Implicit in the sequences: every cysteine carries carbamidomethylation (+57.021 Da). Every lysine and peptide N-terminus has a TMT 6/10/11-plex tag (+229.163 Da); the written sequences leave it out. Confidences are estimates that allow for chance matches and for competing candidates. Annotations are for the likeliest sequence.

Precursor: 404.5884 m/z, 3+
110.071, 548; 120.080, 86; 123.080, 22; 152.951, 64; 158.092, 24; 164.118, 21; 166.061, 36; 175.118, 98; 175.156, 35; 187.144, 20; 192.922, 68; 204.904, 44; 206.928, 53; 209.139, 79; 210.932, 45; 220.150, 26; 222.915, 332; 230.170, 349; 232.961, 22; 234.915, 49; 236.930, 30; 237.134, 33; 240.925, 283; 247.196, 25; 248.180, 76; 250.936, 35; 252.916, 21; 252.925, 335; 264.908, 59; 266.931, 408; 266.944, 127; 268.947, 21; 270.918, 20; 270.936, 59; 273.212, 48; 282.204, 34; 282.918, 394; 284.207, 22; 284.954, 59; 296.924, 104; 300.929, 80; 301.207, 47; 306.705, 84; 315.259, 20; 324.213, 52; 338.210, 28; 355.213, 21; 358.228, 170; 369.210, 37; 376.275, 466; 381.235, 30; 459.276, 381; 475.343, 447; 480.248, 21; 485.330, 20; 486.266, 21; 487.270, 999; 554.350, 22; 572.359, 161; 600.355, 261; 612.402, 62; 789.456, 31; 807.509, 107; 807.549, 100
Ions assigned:
mz,ion
376.275,y1+ +K
475.343,y2+ +V
612.402,y3+ +H
306.705,y3++
301.207,b1+ +A
358.228,b2+ +G
487.270,b3+ +E
600.355,b4+ +I
369.210,b5++ +H
273.212,a1+
459.276,a3+
572.359,a4+
209.139,HV-CO internal
237.134,HV internal
110.071,imm. H
230.170,whole tag
Candidates:
  AGEIHVK	very high
PTMs: only the fixed ones; Elemental formula: C49[13C]8H96N12[15N]2O14; Calculated monoisotopic mass: 1210.7440 Da; Mass error: -0.5 ppm; Share of listed intensity explained: 53%; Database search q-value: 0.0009; Protein match: Zinc finger CCCH domain-containing protein 11A (Zc3h11a, Q6NZF1); Position in protein: 329-335

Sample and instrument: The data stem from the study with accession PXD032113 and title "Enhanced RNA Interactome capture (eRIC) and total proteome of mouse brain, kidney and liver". The sample was obtained from Mus musculus. Proteolytic enzyme: trypsin. The mass spectrometer was Orbitrap Fusion Lumos.